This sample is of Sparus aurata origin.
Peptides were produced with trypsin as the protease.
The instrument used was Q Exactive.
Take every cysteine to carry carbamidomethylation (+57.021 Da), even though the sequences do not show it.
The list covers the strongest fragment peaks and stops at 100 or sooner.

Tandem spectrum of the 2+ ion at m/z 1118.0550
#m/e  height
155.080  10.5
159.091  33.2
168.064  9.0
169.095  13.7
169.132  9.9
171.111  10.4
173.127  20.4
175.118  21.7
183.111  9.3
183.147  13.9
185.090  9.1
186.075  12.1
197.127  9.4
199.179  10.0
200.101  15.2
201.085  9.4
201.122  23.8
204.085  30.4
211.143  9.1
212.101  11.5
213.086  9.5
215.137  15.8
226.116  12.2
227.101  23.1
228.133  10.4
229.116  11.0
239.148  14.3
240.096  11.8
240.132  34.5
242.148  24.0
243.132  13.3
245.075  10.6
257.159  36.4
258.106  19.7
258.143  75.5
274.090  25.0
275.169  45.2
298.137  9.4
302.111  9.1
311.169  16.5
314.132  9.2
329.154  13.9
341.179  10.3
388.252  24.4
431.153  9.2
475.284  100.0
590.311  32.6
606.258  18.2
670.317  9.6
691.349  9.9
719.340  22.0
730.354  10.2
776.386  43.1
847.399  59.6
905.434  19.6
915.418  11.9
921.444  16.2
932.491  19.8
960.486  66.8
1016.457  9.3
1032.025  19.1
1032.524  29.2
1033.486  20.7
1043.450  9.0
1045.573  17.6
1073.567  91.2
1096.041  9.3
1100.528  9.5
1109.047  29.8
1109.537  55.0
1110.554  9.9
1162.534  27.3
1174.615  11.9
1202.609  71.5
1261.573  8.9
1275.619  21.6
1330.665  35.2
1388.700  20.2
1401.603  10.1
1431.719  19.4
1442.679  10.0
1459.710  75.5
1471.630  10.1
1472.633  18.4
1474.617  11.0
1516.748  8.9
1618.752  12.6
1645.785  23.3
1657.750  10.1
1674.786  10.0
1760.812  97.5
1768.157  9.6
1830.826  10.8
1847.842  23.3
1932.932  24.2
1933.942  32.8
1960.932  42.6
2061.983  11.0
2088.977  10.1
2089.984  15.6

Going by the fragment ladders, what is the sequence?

The 2+ precursor at m/z 1118.0550 corresponds to a neutral mass of 2234.095 Da.

y series | from C-terminus | start H2O + H+ (19.018):
y2 275.169: +256.151 = tentatively K + Q, order unknown
y3 388.252: +113.083 = L/I
y4 475.284: +87.032 = S
y5 590.311: +115.027 = D
y6 776.386: +186.075 = W
y7 905.434: +129.048 = E
y8 1033.486: +128.052 = Q
y9 1162.534: +129.048 = E
y10 1275.619: +113.085 = L/I
y11 1388.700: +113.081 = L/I
y12 1516.748: +128.048 = Q
Gap from the last y ion to MH+: 718.35 = a stretch that the mass alone does not identify

b ladder (N-terminus first), start = proton (1.007):
b? 329.154: +328.147 = a stretch that the mass alone does not identify
b? 606.258: +277.104 = tentatively N + Y, order unknown
b? 719.340: +113.082 = L/I
b? 847.399: +128.059 = Q
b? 960.486: +113.087 = L/I
b? 1073.567: +113.081 = L/I
b? 1202.609: +129.042 = E
b? 1330.665: +128.056 = Q
b? 1459.710: +129.045 = E
b? 1645.785: +186.075 = W
b? 1760.812: +115.027 = D
b? 1847.842: +87.030 = S
b? 1960.932: +113.090 = L/I
b? 2088.977: +128.045 = Q
What is left from the last b ion to MH+ less water: 128.12 = K

The steps fix [328.147 Da][277.104 Da]LQLLEQEWDSLQK, where a mass stands for residues that they leave open. Read L as L or I.

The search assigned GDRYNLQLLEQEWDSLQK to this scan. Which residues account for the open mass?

- GDR: calculated 328.150, observed 328.147
- YN: calculated 277.106, observed 277.104
The whole peptide comes to 2234.097 Da, against 2234.095 measured.

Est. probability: 0.99
Ions assigned:
m/z 159.091: imm W
m/z 173.127: int. SL-CO
m/z 183.111: int. SL-H2O
m/z 201.122: int. SL
m/z 215.137: int. LE-CO
m/z 228.133: int. NL
m/z 240.096: int. EQ-H2O
m/z 242.148: int. LQ
m/z 243.132: int. LE
m/z 257.159: y2-H2O
m/z 258.106: int. EQ
m/z 258.143: y2-NH3
m/z 275.169: y2
m/z 302.111: int. WD
m/z 329.154: b3
m/z 388.252: y3
m/z 431.153: int. EWD
m/z 475.284: y4
m/z 590.311: y5
m/z 606.258: b5
m/z 691.349: a6
m/z 719.340: b6
m/z 730.354: b12 2+
m/z 776.386: y6
m/z 847.399: b7
m/z 905.434: y7
m/z 915.418: b15-H2O 2+
m/z 932.491: a8
m/z 960.486: b8
m/z 1016.457: y8-NH3
m/z 1032.025: y16 2+
m/z 1032.524: y16 2+ M+1
m/z 1033.486: y8
m/z 1045.573: a9
m/z 1073.567: b9
m/z 1109.047: parent-H2O 2+
m/z 1109.537: parent-NH3 2+
m/z 1162.534: y9
m/z 1174.615: a10
m/z 1202.609: b10
m/z 1275.619: y10
m/z 1330.665: b11
m/z 1388.700: y11
m/z 1431.719: a12
m/z 1442.679: b12-NH3
m/z 1459.710: b12
m/z 1516.748: y12
m/z 1645.785: b13
m/z 1760.812: b14
m/z 1830.826: b15-NH3
m/z 1847.842: b15
m/z 1932.932: a16
m/z 1933.942: a16 M+1
m/z 1960.932: b16
m/z 2088.977: b17
m/z 2089.984: b17 M+1